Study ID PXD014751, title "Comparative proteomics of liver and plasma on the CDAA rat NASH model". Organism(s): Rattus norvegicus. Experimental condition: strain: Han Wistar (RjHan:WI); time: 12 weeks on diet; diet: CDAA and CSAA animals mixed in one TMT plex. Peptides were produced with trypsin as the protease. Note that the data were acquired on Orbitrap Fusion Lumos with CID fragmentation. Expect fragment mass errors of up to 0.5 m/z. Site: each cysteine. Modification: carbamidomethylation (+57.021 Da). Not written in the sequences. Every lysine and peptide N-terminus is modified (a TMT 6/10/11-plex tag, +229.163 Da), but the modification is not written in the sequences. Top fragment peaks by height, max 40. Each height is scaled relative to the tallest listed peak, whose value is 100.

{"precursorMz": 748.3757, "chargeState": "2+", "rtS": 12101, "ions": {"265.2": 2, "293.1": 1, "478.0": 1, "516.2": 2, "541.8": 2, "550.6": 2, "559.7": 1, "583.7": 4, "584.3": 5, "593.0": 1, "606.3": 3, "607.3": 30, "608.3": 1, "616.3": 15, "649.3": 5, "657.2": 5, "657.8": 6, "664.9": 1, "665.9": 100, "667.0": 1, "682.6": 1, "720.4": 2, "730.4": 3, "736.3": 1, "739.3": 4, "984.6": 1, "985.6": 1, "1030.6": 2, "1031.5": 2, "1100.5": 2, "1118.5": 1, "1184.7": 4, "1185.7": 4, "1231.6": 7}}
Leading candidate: NLNEDDTSLVF
Probability correct: 0.90
Mods: only the fixed ones
Theoretical neutral mass: 1494.7405 Da
Mass error: -2.4 ppm
Share of listed intensity explained: 13%
Cleavages seen: 3 of 10
From protein: Neurolysin, mitochondrial (Nln, P42676)
Order not shown by the fragments: N1-T7, V10-F11
Peak labels: b(9)^2 at 616.3, b(9) at 1231.6, precursor-18^2 at 739.3, b(7) at 1031.5, b(8) at 1118.5